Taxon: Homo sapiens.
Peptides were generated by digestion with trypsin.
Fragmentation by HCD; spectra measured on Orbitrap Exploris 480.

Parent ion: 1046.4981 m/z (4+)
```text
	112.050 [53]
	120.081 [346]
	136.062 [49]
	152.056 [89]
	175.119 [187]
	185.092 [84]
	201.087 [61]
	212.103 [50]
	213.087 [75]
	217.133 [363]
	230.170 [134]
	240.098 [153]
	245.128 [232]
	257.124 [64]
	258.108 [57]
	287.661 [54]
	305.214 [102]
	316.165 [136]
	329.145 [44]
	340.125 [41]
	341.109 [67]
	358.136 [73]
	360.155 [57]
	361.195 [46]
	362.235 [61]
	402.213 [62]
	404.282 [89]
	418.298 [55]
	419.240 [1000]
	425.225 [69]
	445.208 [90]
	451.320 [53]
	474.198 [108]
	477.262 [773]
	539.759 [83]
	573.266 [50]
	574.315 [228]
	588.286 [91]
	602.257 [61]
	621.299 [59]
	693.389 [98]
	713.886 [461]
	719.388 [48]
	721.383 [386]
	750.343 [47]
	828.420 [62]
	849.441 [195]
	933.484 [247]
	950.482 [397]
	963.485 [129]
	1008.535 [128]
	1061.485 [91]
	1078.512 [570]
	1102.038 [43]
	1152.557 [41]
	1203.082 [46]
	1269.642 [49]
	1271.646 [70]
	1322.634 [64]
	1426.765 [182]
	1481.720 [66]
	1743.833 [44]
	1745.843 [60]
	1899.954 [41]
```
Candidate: [TMTpro]-GDPFQNDPFAEQQTTSTDPFGGDPFK[TMTpro]ESDPFR (0.99)
Calculated mass: 4181.9740 Da | Intensity explained: 82% | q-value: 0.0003 | Protein's organism: Homo sapiens | Observed mass: 4181.963 Da
Labelled peaks:
m/z 419.240: y3
m/z 477.262: b2
m/z 1078.512: b7
m/z 713.886: y9²⁺
m/z 950.482: y14²⁺
m/z 721.383: b4
m/z 217.133: int PF-CO
m/z 120.081: imm F
m/z 245.128: int PF
m/z 574.315: b3
m/z 849.441: b5
m/z 175.119: y1
m/z 1426.765: y9
m/z 240.098: int EQ-H2O
m/z 316.165: int PFA
m/z 963.485: b6
m/z 1008.535: int PFK[TMTpro]ESD
m/z 474.198: int NDPF
m/z 305.214: intact tag
m/z 693.389: a4
m/z 1061.485: b7-NH3
m/z 445.208: int PFAE
m/z 185.092: int DP-CO
m/z 213.087: int DP
m/z 358.136: int QND
m/z 1322.634: b9
m/z 257.124: int QQ
m/z 402.213: y3-NH3
m/z 828.420: y12²⁺
m/z 362.235: b1
m/z 201.087: int AE
m/z 602.257: int PFQND
m/z 621.299: y5
m/z 360.155: int DPF
m/z 258.108: int EQ
m/z 573.266: int PFAEQ
m/z 750.343: y6
m/z 1203.082: y19²⁺
m/z 329.145: int AEQ
m/z 1102.038: y17²⁺
m/z 1152.557: y18²⁺
m/z 1899.954: y14